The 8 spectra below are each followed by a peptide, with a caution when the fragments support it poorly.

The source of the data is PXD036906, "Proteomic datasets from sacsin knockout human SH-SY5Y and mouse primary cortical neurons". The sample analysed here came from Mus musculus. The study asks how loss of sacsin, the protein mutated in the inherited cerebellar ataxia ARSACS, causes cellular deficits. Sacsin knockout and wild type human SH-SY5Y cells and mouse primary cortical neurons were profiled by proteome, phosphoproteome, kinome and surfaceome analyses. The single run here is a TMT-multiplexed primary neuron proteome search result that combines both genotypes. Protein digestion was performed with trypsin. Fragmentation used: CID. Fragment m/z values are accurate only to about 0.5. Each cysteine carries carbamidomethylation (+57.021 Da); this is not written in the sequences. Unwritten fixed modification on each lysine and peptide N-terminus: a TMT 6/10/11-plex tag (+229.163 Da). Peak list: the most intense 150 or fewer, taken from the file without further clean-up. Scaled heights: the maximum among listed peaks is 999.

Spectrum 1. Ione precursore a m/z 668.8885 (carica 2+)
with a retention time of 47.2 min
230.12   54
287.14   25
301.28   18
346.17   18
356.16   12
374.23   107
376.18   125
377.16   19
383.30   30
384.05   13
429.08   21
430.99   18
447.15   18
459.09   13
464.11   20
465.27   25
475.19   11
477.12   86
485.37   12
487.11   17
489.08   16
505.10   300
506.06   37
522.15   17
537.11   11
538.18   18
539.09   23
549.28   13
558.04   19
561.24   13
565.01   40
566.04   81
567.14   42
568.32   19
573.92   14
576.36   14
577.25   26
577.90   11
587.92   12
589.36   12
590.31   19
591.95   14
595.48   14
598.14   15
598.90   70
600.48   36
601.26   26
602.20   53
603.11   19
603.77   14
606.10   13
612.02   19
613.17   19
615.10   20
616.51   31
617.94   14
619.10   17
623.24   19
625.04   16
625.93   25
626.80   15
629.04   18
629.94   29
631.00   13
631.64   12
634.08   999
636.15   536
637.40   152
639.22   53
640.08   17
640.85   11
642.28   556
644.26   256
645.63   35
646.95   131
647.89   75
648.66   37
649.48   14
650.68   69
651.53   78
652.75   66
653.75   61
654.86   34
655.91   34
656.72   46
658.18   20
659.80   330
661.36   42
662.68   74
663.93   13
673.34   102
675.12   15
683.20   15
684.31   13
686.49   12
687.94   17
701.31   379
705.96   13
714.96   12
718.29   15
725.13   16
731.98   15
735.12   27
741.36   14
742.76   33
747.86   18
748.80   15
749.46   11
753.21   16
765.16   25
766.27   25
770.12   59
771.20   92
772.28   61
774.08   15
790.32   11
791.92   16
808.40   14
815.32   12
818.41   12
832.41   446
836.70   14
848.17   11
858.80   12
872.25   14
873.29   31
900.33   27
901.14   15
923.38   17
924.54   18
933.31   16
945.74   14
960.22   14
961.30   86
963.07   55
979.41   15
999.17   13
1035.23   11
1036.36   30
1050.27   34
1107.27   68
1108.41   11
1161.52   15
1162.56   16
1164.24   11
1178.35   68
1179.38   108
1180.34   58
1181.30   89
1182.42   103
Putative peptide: GSMPVPYK
Probability: 0.99
Alternative assignments: -
Mods: only the fixed ones
Cleavages seen: 7 of 7
From protein: GTP-binding protein REM 2 (Rem2, Q8VEL9)
Location: 68-75
Residues the ladder does not order: none
What each peak is: 376.18 = y1; 539.09 = y2; 636.15 = y3; 832.41 = y5; 287.14 = b1; 374.23 = b2; 505.10 = b3; 602.20 = b4; 701.31 = b5; 961.30 = b7; 477.12 = a3; 673.34 = a5; 659.80 = precursor-H2O 2+; 377.16 = y1 iso1; 506.06 = b3 iso1; 603.11 = b4 iso1

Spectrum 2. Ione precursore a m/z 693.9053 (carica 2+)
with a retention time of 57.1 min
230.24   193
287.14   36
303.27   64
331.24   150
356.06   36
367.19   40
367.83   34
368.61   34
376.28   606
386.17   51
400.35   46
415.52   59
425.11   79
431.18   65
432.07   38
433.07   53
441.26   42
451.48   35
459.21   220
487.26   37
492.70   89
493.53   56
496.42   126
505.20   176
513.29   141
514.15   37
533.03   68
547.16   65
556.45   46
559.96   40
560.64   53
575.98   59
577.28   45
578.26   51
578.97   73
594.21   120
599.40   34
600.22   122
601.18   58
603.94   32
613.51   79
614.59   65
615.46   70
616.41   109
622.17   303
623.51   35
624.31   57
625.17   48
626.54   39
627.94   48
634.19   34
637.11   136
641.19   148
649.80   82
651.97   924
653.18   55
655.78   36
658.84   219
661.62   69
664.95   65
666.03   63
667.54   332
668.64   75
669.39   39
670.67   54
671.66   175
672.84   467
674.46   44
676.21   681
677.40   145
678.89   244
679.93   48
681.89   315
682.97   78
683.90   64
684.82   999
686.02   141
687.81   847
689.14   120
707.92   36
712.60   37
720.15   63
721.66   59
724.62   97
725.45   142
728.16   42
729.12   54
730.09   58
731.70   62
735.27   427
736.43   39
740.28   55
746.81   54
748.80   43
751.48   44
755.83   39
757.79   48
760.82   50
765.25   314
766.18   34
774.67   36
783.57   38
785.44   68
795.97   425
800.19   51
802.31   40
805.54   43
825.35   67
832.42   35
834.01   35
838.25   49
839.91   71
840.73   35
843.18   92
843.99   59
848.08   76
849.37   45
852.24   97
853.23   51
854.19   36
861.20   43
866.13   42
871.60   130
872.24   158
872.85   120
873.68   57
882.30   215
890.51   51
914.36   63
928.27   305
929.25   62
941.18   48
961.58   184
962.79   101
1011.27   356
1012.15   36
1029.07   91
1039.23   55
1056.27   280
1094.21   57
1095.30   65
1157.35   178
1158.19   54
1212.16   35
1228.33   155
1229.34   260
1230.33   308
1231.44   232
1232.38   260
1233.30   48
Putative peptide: TQYLFEK
Probability: 0.99
Alternative assignments: -
Mods: only the fixed ones
Cleavages seen: 6 of 6
From protein: Heparan-sulfate 6-O-sulfotransferase 2 (Hs6st2, Q80UW0)
Location: 440-446
Residues the ladder does not order: none
What each peak is: 376.28 = y1; 505.20 = y2; 651.97 = y3; 765.25 = y4; 928.27 = y5; 1056.27 = y6; 331.24 = b1; 459.21 = b2; 622.17 = b3; 735.27 = b4; 882.30 = b5; 1011.27 = b6; 431.18 = a2; 594.21 = a3; 684.82 = precursor-H2O 2+; 736.43 = b4 iso1; 766.18 = y4 iso1; 929.25 = y5 iso1; 1012.15 = b6 iso1

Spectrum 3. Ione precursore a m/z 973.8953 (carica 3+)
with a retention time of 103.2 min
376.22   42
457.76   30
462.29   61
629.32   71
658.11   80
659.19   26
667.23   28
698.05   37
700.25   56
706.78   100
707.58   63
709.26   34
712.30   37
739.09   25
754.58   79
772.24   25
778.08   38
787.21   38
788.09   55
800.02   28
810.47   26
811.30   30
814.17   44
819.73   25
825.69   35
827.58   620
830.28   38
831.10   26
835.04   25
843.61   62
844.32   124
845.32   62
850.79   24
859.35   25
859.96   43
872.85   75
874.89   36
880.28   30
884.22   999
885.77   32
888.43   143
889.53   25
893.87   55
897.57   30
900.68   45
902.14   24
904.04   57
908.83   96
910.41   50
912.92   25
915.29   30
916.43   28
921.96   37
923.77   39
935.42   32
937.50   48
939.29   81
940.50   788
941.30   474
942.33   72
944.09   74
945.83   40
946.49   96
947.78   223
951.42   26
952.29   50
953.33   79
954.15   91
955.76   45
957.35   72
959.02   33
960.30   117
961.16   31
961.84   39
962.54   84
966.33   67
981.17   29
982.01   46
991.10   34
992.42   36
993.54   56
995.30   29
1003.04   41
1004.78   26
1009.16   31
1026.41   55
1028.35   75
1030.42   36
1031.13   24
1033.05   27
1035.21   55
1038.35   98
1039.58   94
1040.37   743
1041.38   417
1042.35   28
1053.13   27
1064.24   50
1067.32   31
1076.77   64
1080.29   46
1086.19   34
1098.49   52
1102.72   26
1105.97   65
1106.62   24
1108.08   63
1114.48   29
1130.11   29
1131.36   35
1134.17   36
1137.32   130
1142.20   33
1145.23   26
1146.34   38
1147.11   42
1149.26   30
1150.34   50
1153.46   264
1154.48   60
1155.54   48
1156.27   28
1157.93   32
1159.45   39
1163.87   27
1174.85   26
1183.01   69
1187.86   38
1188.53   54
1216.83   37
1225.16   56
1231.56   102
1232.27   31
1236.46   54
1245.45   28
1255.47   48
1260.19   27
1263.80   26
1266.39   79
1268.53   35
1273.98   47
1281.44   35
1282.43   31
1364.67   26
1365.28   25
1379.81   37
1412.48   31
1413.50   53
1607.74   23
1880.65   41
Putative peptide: AGATAVSTPLTNVQILLPVGEPVTSVR
Probability: 0.98
Alternative assignments: -
Mods: only the fixed ones
Cleavages seen: 8 of 26
Residues the ladder does not order: A1-V6, S7-T8, P9-L10, T11-V13, Q14-I15, P18-V19, G20-R27
What each peak is: 844.32 = y8; 1040.37 = y10; 1153.46 = y11; 700.25 = b6; 888.43 = b8; 1098.49 = b10; 706.78 = b13 2+; 827.58 = b15 2+; 884.22 = b16 2+; 940.50 = b17 2+; 1038.35 = b19 2+; 845.32 = y8 iso1; 889.53 = b8 iso1; 1041.38 = y10 iso1; 1154.48 = y11 iso1

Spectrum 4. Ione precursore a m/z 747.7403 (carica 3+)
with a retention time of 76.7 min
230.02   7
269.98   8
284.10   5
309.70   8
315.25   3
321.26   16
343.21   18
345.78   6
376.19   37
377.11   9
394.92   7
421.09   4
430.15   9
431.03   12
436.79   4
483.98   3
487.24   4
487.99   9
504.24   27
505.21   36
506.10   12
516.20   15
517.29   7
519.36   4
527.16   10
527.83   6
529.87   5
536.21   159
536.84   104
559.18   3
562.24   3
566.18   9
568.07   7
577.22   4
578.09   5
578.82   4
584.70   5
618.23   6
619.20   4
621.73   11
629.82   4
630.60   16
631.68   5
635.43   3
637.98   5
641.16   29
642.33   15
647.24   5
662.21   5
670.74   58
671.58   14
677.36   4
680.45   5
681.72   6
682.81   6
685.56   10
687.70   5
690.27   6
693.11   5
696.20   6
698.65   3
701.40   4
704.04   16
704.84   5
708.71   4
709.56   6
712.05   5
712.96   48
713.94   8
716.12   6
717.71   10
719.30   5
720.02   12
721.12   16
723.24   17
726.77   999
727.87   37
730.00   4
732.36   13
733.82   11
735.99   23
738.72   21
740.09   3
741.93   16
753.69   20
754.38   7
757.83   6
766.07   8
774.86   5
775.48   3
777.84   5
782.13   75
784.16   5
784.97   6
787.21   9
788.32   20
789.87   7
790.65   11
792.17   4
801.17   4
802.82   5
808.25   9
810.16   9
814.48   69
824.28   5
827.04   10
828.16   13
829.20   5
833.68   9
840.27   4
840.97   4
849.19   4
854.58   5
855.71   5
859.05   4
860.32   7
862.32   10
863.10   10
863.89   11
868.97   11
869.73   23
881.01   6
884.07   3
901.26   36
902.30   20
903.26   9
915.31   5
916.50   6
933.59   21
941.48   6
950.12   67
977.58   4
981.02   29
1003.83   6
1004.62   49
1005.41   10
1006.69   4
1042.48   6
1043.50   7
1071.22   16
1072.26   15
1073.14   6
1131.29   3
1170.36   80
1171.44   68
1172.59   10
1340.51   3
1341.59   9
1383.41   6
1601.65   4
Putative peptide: LPSLFNPGDPDAFHQK
Probability: 0.99
Alternative assignments: -
Mods: only the fixed ones
Cleavages seen: 7 of 15
From protein: Conserved oligomeric Golgi complex subunit 2 (Cog2, Q921L5)
Location: 328-343
Residues the ladder does not order: P2-N6, P7-D9, P10-A12
What each peak is: 376.19 = y1; 504.24 = y2; 641.16 = y3; 788.32 = y4; 536.21 = y7 2+; 670.74 = y10 2+; 950.12 = y15 2+; 1170.36 = b9; 869.73 = b14 2+; 933.59 = b15 2+; 377.11 = y1 iso1; 642.33 = y3 iso1; 1171.44 = b9 iso1

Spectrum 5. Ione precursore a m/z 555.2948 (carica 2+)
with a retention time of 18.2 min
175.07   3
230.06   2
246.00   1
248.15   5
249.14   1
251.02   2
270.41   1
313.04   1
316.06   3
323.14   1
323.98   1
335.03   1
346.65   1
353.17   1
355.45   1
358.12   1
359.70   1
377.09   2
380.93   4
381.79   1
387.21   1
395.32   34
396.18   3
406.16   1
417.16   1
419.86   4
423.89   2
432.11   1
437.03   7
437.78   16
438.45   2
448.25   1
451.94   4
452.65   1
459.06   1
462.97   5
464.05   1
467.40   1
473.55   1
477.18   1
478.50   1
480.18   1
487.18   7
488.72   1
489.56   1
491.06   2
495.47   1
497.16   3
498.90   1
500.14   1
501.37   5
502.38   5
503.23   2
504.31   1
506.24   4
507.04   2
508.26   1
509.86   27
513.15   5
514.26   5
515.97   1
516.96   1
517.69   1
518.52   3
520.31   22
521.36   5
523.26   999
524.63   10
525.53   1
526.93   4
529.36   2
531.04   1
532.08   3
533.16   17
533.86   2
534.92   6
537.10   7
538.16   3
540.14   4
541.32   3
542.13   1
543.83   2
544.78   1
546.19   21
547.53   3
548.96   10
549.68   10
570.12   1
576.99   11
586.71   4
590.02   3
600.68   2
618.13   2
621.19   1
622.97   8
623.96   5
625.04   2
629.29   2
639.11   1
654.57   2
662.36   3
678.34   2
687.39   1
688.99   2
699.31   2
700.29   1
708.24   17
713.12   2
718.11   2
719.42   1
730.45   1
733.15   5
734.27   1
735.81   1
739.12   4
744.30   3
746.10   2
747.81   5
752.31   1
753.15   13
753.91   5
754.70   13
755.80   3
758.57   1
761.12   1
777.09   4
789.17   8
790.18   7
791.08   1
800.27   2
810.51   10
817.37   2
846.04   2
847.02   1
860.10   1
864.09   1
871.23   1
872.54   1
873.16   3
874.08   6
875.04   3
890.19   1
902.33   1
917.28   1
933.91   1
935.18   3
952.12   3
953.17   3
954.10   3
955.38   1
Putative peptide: M(+15.99)AETVSAR
Probability: 0.60
Alternative assignments: -
What each peak is: 546.19 = precursor-H2O 2+

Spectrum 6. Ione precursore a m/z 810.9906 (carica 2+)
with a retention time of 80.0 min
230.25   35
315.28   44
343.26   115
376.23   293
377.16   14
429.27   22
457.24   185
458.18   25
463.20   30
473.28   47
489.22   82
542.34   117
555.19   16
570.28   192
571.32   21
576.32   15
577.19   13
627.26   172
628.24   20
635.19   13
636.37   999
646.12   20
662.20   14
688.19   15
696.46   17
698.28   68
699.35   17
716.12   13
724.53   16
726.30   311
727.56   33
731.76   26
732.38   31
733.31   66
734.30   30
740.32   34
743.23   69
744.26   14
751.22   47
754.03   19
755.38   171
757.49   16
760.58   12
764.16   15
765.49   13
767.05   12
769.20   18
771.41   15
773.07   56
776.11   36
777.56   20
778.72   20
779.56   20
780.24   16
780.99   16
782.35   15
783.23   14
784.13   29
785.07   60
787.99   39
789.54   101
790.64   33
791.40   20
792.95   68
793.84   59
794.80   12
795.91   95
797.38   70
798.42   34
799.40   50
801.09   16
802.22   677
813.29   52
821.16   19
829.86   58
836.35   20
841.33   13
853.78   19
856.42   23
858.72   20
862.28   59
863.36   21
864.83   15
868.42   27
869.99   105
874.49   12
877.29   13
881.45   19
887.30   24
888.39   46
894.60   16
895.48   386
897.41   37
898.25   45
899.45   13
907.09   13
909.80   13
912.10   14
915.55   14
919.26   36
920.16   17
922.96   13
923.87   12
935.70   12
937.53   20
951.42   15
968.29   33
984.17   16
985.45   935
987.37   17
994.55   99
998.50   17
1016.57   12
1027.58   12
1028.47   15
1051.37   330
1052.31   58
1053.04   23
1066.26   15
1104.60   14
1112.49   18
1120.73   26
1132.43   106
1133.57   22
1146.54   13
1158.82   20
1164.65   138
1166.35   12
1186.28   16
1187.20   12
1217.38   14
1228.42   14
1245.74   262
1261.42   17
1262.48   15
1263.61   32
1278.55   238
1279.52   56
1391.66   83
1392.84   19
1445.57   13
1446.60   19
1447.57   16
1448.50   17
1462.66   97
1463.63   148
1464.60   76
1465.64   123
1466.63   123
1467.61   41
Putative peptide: LNLGVSGDFIK
Probability: 0.99
Alternative assignments: -
Mods: only the fixed ones
Cleavages seen: 10 of 10
From protein: Protein YIPF4 (Yipf4, Q8C407)
Location: 39-49
Residues the ladder does not order: none
What each peak is: 376.23 = y1; 489.22 = y2; 636.37 = y3; 751.22 = y4; 895.48 = y6; 994.55 = y7; 1051.37 = y8; 1164.65 = y9; 1278.55 = y10; 343.26 = b1; 457.24 = b2; 570.28 = b3; 627.26 = b4; 726.30 = b5; 813.29 = b6; 985.45 = b8; 1132.43 = b9; 1245.74 = b10; 733.31 = y4-H2O; 315.28 = a1; 429.27 = a2; 542.34 = a3; 802.22 = precursor-H2O 2+; 377.16 = y1 iso1; 458.18 = b2 iso1; 571.32 = b3 iso1; 628.24 = b4 iso1; 1052.31 = y8 iso1; 1133.57 = b9 iso1; 1279.52 = y10 iso1

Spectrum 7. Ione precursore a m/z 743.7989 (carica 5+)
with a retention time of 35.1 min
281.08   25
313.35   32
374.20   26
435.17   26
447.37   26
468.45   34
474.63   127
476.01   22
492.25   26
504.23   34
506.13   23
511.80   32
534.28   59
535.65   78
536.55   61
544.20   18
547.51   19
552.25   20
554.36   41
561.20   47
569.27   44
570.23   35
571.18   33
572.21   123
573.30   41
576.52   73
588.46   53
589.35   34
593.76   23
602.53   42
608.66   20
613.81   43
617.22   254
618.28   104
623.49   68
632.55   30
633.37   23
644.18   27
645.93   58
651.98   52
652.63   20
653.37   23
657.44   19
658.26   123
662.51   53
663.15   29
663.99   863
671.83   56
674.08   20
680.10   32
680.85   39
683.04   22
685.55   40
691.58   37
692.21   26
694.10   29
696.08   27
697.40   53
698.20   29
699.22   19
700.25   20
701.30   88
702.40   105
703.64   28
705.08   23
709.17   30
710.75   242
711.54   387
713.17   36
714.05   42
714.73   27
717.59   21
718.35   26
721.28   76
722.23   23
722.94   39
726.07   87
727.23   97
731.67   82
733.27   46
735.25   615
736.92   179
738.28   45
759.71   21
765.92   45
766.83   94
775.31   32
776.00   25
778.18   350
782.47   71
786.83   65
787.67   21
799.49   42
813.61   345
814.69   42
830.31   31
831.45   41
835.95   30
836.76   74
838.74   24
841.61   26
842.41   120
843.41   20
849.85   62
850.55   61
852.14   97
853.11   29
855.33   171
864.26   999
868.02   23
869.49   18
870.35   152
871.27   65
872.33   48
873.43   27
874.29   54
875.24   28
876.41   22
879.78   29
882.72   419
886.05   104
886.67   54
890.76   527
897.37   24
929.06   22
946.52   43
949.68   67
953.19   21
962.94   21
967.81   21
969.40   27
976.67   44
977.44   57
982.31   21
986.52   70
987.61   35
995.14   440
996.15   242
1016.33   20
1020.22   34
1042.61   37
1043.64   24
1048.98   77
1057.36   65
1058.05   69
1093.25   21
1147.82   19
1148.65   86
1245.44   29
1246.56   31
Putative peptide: GSPTPSGTRPTTGQATPQSQQPPKPPEQSRR
Probability: 0.99
Alternative assignments: -
Mods: only the fixed ones
Cleavages seen: 5 of 30
From protein: Protein piccolo (Pclo, Q9QYX7)
Location: 812-842
Residues the ladder does not order: G1-S2, P3-T4, P5-Q14, A15-T16, P17-K24, P25-R31
What each peak is: 869.49 = y7; 995.14 = y15 2+; 663.99 = y15 3+; 374.20 = b2; 572.21 = b4; 778.18 = b14 2+; 864.26 = b16 2+; 658.26 = y5-NH3 or y15-NH3 3+; 813.61 = b15 2+ or b7; 855.33 = b16-H2O 2+ or b16-NH3 2+; 882.72 = y22 3+ or y13 2+; 573.30 = b4 iso1

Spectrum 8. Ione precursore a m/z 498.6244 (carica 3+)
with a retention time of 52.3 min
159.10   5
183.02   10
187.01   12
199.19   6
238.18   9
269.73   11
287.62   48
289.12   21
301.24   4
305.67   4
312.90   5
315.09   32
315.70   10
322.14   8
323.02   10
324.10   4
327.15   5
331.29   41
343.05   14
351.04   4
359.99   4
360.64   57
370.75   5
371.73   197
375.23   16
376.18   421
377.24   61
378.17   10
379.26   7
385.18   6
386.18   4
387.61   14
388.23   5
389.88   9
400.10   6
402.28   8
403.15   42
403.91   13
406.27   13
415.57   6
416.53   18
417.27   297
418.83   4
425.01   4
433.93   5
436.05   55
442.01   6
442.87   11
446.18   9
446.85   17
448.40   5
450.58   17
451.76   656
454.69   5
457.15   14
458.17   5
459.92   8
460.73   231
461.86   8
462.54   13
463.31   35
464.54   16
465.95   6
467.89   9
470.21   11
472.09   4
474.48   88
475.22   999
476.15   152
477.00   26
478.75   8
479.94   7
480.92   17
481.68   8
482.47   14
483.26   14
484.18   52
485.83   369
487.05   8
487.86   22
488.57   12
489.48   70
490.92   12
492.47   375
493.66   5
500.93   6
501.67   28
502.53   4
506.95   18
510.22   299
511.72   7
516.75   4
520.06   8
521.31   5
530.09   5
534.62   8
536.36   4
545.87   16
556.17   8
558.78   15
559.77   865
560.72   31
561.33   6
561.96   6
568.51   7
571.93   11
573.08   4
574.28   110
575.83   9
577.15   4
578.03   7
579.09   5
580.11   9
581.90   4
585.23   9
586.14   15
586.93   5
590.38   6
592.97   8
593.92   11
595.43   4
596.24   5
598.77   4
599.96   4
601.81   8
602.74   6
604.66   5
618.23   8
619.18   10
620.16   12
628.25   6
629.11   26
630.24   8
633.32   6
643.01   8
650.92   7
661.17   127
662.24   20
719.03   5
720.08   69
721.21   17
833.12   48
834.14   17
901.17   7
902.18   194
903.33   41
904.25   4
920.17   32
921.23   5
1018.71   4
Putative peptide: AVCCLSVVK
Probability: 0.99
Alternative assignments: -
Mods: only the fixed ones
Cleavages seen: 5 of 8
From protein: THUMP domain-containing protein 1 (Thumpd1, Q99J36)
Location: 246-254
Residues the ladder does not order: A1-C4
What each peak is: 376.18 = y1; 475.22 = y2; 574.28 = y3; 287.62 = y3 2+; 661.17 = y4; 331.29 = y4 2+; 720.08 = b4; 360.64 = b4 2+; 833.12 = b5; 417.27 = b5 2+; 920.17 = b6; 460.73 = b6 2+; 510.22 = b7 2+; 559.77 = b8 2+; 902.18 = b6-H2O; 451.76 = b6-H2O 2+; 492.47 = precursor-H2O 3+; 377.24 = y1 iso1; 476.15 = y2 iso1; 662.24 = y4 iso1; 721.21 = b4 iso1; 834.14 = b5 iso1; 903.33 = b6-H2O iso1; 921.23 = b6 iso1